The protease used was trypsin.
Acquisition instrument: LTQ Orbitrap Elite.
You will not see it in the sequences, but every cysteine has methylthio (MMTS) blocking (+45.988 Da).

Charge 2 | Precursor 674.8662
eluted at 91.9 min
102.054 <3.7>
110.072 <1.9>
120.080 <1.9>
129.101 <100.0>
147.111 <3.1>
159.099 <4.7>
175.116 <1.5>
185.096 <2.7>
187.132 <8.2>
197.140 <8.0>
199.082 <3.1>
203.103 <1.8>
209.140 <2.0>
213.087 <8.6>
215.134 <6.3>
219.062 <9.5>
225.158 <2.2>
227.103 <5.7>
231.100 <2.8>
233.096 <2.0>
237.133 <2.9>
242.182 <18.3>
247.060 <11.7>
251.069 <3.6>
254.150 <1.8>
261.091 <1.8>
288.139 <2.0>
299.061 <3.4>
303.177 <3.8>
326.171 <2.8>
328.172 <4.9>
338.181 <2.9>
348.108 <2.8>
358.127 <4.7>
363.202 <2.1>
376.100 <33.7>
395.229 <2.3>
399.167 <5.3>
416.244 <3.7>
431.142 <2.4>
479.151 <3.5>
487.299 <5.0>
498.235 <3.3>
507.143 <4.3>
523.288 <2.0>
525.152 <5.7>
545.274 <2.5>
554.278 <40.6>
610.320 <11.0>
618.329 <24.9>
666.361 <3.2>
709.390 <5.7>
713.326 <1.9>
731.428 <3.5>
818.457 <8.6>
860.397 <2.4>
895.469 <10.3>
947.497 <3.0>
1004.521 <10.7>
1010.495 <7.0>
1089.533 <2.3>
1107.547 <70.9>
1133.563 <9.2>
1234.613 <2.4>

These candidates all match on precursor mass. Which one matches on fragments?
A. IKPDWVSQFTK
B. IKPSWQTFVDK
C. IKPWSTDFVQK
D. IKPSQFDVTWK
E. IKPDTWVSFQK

A. Matching b and y ions: 10 for A, 6 for B, 6 for C, 6 for D and 7 for E.

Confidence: 99%
Identified fragments:
* 120.080 = Imm-F
* 129.101 = y1-18
* 147.111 = y1
* 225.158 = b2-17
* 395.229 = y3
* 399.167 = int(PDW)
* 498.235 = int(PDWV)
* 523.288 = y4
* 545.274 = y9-18^2
* 554.278 = y9^2
* 610.320 = y5
* 618.329 = y10^2
* 666.361 = precursor-17^2
* 709.390 = y6
* 713.326 = int(PDWVSQ)
* 895.469 = y7
* 1010.495 = y8
* 1089.533 = y9-18
* 1107.547 = y9